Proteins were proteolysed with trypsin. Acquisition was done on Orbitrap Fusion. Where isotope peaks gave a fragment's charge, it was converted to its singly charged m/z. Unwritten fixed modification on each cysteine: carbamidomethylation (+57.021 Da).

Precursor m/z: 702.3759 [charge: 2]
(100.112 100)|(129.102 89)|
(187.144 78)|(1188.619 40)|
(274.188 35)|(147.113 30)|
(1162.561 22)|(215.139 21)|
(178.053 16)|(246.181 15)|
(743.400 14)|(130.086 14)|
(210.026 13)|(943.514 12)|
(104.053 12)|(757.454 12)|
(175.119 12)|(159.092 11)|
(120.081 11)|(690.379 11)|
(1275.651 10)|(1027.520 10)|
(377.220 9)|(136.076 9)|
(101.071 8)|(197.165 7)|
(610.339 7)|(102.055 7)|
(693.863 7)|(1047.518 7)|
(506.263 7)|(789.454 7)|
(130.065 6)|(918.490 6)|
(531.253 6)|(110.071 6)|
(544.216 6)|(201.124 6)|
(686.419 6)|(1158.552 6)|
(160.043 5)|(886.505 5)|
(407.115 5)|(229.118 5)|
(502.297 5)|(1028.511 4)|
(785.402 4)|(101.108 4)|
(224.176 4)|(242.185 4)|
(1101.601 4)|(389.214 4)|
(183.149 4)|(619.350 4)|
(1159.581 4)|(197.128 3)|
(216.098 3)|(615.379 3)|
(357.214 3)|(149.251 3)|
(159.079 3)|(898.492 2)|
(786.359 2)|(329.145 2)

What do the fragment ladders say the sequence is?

From precursor m/z 702.3759 and charge 2+, the neutral mass comes to 1402.737 Da.

y series read C-terminus first; origin at water plus a proton (19.018):
y1 147.113: +128.095 = K
y2 246.181: +99.068 = V
y3 377.220: +131.039 = M
y4 506.263: +129.043 = E
y5 619.350: +113.087 = L/I
y6 690.379: +71.029 = A
y7 789.454: +99.075 = V
y8 918.490: +129.036 = E
y9 1047.518: +129.028 = E
y10 1162.561: +115.043 = D
y11 1275.651: +113.090 = L/I
Whole peptide (MH+) minus the last y ion: 128.09 = K

b ladder, starting at 1.007 for a proton, read from the N-terminus:
b2 242.185: +241.178 = a gap that fits K + L/I (order open)
b3 357.214: +115.029 = D
b? 785.402: +428.188 = a stretch that the mass alone does not identify
b? 898.492: +113.090 = L/I
b? 1027.520: +129.028 = E
b? 1158.552: +131.032 = M
Interval from the last b ion to the full peptide (MH+ less H2O): 227.18 = a gap that fits K + V (order open)

The peptide that matches is KLDEEVALEMVK, with a calculated mass of 1402.738 Da. The steps do not tell L from I, so the letters chosen there are not shown by the ladders.

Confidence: firm
Ions assigned:
147.113: y1
246.181: y2
377.220: y3
506.263: y4
619.350: y5
690.379: y6
789.454: y7
918.490: y8
1047.518: y9
1162.561: y10
1275.651: y11
242.185: b2
357.214: b3
785.402: b7
898.492: b8
1027.520: b9
1158.552: b10
129.102: y1-H2O
130.086: y1-NH3
224.176: b2-H2O
101.108: a1
693.863: p-NH3++
102.055: immonium E
104.053: immonium M